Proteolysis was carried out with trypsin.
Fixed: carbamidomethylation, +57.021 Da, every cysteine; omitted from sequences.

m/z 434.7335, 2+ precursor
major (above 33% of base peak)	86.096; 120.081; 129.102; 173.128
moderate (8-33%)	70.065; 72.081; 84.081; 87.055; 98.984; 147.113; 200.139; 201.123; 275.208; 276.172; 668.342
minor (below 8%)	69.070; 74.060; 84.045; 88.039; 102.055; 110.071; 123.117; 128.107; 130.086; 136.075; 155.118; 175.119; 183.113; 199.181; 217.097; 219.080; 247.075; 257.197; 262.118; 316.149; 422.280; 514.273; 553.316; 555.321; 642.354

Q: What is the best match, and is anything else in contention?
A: SLDMFKK
Conf.: very high, 99%
Lower-ranked matches: none in contention

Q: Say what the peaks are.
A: 147.113 (y(1)), 275.208 (y(2)), 422.280 (y(3)), 553.316 (y(4)), 668.342 (y(5)), 201.123 (b(2)), 316.149 (b(3)), 129.102 (y(1)-H2O), 130.086 (y(1)-NH3), 257.197 (y(2)-H2O), 183.113 (b(2)-H2O), 173.128 (a(2)), 219.080 (int. DM-CO), 247.075 (int. DM), 276.172 (int. FK), 84.081 (immonium K-NH3), 86.096 (immonium L/I), 88.039 (immonium D), 120.081 (immonium F)

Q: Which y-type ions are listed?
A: y1, y2, y3, y4 and y5.

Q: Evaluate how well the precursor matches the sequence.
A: The mass error is 0.0 ppm, as the calculated m/z is 434.7335.

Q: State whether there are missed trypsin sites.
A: Missed cleavage count: 1; located after K6.